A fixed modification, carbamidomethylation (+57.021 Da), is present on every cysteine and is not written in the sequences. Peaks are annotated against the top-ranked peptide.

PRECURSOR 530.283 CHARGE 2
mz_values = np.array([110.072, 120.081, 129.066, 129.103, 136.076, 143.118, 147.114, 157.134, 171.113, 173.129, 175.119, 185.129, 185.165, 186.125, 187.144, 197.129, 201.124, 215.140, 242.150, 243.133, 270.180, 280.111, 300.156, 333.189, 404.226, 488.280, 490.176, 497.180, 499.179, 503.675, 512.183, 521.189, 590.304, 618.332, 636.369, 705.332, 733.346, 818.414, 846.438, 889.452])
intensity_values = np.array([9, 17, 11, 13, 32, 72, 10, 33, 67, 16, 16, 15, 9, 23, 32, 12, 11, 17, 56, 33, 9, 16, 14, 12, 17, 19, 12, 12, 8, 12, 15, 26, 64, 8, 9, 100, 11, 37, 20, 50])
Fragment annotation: 143.118 = a2, 157.134 = internal LA-28, 171.113 = b2, 175.119 = y1, 185.129 = internal LA, 242.150 = b3, 300.156 = internal AID, 333.189 = y3, 404.226 = y4, 590.304 = y5, 705.332 = y6, 818.414 = y7, 889.452 = y8
Leading candidate: GLAIDWAASR (0.99)
Calculated mass: 1058.5509 Da
Share of listed intensity explained: 57%
Backbone bonds with an ion: 7 of 9
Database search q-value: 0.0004
Protein's organism: Homo sapiens
Measured neutral mass: 1058.551 Da
Termini: one end was not made by the enzyme
Stretches of unproven order: G1-L2, A8-S9

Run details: Sample organism: Homo sapiens. Sample conditions: material: laser-microdissected kidney biopsy tissue (FFPE); clinical group: idiopathic nephrotic syndrome. enzyme=trypsin. These are HCD spectra acquired on Orbitrap Exploris 480.